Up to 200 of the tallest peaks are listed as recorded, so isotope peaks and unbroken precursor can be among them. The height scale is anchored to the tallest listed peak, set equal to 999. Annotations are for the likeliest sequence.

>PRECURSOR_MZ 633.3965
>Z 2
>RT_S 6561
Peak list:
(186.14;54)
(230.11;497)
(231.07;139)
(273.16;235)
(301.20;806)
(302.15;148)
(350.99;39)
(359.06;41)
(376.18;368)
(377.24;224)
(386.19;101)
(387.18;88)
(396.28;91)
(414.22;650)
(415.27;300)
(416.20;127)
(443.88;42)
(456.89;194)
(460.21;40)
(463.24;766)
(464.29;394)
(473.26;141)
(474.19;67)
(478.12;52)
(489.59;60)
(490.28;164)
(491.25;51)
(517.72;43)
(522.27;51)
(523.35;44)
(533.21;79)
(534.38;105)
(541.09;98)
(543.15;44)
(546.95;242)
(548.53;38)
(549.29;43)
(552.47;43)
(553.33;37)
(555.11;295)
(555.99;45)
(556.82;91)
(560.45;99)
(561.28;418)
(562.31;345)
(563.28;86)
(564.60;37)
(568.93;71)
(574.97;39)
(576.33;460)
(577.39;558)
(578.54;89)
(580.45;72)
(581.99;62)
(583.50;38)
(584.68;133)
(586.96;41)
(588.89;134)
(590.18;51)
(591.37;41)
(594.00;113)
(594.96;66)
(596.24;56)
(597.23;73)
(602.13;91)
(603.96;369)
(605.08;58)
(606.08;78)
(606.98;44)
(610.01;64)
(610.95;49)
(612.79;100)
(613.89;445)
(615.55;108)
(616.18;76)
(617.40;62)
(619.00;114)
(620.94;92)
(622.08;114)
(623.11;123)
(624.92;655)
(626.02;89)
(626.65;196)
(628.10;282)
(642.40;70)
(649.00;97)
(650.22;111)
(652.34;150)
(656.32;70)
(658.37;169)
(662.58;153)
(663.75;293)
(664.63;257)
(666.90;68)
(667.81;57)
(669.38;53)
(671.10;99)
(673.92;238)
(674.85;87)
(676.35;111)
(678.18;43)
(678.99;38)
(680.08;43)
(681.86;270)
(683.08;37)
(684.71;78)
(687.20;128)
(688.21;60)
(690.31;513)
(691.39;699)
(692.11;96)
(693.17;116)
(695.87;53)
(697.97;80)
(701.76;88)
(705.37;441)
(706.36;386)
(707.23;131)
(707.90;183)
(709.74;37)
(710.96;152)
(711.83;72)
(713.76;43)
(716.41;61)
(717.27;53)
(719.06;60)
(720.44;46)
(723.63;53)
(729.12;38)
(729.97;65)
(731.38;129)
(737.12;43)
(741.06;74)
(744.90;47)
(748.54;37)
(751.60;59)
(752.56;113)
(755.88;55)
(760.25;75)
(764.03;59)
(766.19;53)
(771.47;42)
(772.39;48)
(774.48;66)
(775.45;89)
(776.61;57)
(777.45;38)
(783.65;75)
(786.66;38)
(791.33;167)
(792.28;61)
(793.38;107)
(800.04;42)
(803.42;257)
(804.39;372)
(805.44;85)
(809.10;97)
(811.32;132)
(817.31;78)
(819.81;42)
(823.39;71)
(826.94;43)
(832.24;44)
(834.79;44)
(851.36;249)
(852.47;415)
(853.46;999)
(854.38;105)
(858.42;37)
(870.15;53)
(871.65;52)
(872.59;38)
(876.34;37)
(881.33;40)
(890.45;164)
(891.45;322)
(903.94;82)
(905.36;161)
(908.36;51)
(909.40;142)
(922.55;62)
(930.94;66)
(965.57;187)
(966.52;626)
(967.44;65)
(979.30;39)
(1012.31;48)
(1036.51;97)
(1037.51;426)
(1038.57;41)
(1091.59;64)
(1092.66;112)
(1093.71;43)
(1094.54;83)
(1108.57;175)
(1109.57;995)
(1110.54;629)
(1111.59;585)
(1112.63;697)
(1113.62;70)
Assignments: 301.20 -> b1; 463.24 -> y2; 414.22 -> b2; 690.31 -> b4; 576.33 -> y3; 705.37 -> y4; 561.28 -> b3; 852.47 -> y5; 376.18 -> y1; 803.42 -> b5; 273.16 -> a1; 965.57 -> y6; 890.45 -> b6; 386.19 -> a2; 396.28 -> b2-H2O
Possible identities:
  [+229.1629]-ALFEISK[+229.1629]: 0.85
  [+229.1629]-AIFELSK[+229.1629]: 0.15
Chemical formula: C54[13C]8H102N10[15N]2O15
Monoisotopic mass: 1264.7797 Da
Mass error: -1.0 ppm
Cleavages seen: 6 of 6
Order taken from the database: none

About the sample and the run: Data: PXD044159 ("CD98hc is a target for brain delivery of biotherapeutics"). The sample originates from Homo sapiens. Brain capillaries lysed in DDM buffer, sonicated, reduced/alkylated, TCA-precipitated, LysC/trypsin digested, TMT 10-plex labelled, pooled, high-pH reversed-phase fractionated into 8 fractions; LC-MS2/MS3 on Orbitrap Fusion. The peptides result from digestion with trypsin. MS2 spectra: CID, acquired on Orbitrap Fusion. Fragment m/z values are accurate only to about 0.5.